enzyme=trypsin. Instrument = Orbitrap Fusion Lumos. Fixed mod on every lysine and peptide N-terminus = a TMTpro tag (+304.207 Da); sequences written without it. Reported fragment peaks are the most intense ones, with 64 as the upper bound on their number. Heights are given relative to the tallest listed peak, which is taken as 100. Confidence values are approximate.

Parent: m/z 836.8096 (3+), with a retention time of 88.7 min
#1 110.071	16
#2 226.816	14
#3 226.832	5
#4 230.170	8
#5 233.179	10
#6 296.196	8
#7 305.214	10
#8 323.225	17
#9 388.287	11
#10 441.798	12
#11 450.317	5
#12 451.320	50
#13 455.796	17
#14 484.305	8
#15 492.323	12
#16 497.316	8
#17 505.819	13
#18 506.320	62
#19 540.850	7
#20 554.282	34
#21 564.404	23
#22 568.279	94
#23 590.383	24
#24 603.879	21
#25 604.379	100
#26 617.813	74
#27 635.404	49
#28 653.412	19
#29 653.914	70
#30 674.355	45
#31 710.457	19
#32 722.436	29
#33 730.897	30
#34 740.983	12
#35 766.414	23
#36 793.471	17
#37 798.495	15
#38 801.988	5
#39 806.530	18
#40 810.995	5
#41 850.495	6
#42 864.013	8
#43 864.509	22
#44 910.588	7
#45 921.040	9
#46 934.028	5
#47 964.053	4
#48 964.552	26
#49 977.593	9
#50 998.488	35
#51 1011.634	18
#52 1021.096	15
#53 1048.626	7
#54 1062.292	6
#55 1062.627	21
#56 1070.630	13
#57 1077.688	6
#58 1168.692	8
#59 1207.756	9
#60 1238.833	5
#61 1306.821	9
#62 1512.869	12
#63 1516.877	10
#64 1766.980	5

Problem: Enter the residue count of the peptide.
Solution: 18 residues long.

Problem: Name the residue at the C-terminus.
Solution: K, that is, lysine.

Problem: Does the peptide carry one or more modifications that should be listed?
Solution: No modification to report.

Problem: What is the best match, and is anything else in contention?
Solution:
1. ATQMFDHVILAIAASPSK - high

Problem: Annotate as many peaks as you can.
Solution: {"568.279": "b(7)++", "617.813": "b(8)++", "451.320": "y(1)+", "635.404": "y(3)+", "674.355": "b(9)++", "998.488": "b(6)+", "730.897": "b(10)++", "722.436": "y(4)+", "766.414": "b(11)++", "864.509": "y(6)+", "793.471": "y(5)+", "110.071": "immonium H", "305.214": "tag ion", "977.593": "y(7)+", "1048.626": "y(8)+"}

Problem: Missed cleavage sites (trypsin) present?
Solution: There are none.

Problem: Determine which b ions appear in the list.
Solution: b6, b7, b8, b9, b10 and b11.